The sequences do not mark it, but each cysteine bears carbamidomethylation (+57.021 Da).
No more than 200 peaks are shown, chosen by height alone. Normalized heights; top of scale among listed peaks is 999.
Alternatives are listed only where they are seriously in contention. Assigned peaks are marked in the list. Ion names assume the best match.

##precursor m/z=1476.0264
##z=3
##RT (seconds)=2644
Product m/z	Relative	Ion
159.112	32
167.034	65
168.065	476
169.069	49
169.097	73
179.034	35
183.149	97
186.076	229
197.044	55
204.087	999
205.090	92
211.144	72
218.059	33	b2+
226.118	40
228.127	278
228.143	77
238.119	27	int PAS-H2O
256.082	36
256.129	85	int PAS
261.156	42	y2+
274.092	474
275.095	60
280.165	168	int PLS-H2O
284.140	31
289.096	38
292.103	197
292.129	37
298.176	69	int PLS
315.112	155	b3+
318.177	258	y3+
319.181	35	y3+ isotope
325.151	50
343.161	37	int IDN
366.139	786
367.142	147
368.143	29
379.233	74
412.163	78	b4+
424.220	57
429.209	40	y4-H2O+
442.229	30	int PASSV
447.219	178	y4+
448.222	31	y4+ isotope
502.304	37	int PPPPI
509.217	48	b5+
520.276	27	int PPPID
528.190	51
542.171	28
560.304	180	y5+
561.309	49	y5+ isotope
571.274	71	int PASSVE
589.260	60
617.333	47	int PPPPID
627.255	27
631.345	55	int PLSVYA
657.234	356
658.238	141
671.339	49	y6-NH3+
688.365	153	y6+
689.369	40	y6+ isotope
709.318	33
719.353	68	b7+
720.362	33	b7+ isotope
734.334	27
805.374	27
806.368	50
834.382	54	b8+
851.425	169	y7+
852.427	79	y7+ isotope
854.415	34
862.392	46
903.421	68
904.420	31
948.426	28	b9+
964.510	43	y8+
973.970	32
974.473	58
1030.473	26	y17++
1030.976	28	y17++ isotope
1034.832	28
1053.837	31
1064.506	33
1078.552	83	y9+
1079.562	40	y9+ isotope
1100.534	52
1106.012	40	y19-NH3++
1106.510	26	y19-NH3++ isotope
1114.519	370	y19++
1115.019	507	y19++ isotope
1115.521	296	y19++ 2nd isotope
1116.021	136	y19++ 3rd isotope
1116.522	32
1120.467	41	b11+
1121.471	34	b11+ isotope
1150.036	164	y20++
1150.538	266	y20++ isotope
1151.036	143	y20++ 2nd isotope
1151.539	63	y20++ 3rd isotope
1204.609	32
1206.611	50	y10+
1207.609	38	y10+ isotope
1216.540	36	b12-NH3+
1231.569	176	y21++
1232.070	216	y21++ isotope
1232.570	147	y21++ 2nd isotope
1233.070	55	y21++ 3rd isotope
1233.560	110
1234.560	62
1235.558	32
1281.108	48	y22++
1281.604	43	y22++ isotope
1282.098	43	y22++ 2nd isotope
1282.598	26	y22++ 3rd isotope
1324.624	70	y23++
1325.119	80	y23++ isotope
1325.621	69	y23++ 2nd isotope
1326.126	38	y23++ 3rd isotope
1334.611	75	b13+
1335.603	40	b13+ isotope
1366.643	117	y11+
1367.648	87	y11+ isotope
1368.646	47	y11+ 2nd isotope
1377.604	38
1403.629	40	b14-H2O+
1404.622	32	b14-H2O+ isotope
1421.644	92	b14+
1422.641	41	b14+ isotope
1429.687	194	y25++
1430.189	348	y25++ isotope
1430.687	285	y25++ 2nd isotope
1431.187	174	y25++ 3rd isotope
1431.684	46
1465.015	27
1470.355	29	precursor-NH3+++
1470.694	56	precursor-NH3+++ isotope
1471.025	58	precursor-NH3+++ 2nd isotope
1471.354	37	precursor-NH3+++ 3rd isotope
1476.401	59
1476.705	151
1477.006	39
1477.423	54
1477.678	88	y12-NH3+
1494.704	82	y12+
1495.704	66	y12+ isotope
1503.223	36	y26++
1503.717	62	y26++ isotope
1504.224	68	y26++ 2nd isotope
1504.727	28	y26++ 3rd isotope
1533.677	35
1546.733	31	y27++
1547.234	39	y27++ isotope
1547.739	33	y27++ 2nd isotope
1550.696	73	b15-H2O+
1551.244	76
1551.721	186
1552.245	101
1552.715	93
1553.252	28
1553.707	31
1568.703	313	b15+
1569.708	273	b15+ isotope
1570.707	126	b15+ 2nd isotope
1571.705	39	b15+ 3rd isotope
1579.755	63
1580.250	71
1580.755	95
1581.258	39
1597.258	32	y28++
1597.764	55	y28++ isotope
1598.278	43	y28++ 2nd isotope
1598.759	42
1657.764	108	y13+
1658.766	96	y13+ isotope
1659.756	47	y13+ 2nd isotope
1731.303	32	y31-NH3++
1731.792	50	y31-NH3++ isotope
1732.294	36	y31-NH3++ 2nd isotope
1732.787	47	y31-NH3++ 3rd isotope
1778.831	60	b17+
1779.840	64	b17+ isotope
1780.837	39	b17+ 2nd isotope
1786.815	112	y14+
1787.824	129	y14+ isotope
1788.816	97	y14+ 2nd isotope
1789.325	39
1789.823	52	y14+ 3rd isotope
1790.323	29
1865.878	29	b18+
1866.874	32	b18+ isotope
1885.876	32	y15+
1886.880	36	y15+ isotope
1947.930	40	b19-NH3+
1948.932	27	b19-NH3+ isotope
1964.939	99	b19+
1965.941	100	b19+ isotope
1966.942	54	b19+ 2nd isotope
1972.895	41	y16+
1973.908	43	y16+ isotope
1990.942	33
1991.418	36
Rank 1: CGPPPPIDNGDITSFPLSVYAPASSVEYQCQNLYQLEGNK - firm, 99%
Chemical formula: C195H293N49O65S2
Calculated monoisotopic mass: 4425.0570 Da
Precursor mass error: +0.1 ppm
Intensity explained: 58%
Bonds covered: 33 of 39
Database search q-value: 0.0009
Measured neutral mass: 4425.057 Da
Order not fixed by the main ion series: C1-G2, P6-I7, G10-D11, P16-L17, P22-A23, N39-K40

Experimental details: The peptides result from digestion with trypsin. Frag. method: HCD.